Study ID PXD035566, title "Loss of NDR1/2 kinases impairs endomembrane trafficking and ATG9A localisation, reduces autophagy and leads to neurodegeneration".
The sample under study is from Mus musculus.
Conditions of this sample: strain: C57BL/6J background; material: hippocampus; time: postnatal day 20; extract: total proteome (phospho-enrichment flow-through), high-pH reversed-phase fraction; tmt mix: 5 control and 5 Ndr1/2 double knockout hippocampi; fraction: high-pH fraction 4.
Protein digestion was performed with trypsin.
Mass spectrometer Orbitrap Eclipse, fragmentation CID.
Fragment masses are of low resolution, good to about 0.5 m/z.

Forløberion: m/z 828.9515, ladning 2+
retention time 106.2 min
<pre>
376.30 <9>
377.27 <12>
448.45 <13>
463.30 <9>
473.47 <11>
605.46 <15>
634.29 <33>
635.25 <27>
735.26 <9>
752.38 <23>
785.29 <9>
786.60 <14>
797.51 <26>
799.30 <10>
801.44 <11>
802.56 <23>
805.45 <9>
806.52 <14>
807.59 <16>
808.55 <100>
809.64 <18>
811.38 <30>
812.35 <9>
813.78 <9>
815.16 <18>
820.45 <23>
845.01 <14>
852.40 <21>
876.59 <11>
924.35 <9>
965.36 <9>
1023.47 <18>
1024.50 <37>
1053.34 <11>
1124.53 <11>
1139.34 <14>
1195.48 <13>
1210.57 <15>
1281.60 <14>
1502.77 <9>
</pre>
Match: [TMT6plex]-FAADFAAEAASK[TMT6plex]
Estimated probability: 99%
Modifications: a TMT 6/10/11-plex tag on the N-terminus and a TMT 6/10/11-plex tag on K12
Explained intensity: 28%
Backbone bonds with an ion: 7 of 11
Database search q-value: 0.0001
Protein: Ubiquitin-associated and SH3 domain-containing protein B (Ubash3b, Q8BGG7)
Position in protein: 177-188
Neutral mass: 1655.888 Da
Order not shown by the fragments: A3-D4, A7-A10
Fragment ions: 376.30 y1+; 463.30 y2+; 805.45 y6+; 876.59 y7+; 1023.47 y8+; 377.27 b1+; 448.45 b2+; 634.29 b4+; 852.40 b6+; 1281.60 b11+; 1024.50 a8+; 605.46 y4+ or y10++